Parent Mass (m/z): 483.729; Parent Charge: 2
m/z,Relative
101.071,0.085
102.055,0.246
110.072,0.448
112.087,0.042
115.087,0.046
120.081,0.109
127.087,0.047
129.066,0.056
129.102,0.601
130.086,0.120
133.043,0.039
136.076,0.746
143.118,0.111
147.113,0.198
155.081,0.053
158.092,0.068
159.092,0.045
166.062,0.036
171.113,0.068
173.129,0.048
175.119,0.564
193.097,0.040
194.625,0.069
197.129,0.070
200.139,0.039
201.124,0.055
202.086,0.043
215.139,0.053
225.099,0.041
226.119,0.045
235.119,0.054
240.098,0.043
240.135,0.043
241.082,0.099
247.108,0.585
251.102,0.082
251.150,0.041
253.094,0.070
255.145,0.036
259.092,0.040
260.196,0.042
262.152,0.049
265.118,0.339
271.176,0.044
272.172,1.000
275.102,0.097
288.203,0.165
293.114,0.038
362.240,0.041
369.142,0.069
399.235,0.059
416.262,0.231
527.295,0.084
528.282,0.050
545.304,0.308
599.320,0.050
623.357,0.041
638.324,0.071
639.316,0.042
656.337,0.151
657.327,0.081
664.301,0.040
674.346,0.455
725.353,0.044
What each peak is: {"y1 +R": 175.119, "y2 +I": 288.203, "y3 +Q": 416.262, "y4 +E": 545.304, "y5 +E": 674.346, "b2 +EY": 293.114, "y1-NH3": 158.092, "y2-NH3": 271.176, "y3-NH3": 399.235, "y4-H2O": 527.295, "y4-NH3": 528.282, "y5-H2O": 656.337, "b2-H2O": 275.102, "a1": 102.055, "a2": 265.118, "int EE-H2O": 241.082, "int EE": 259.092, "imm. Q": 101.071, "imm. R-NH3": 112.087, "imm. Y": 136.076}
Top hit: EYEEQIR
Conf.: very strong
Modifications: none
Monoisotopic mass: 965.4454 Da
Bond coverage: 5 of 6
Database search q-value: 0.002
Observed mass: 965.443 Da
Cleavage: one end was not made by the enzyme
Residues the ladder does not order: E1-Y2

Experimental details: Derived from Dreissena rostriformis bugensis. The digestion used trypsin. Instrument = Q Exactive HF-X.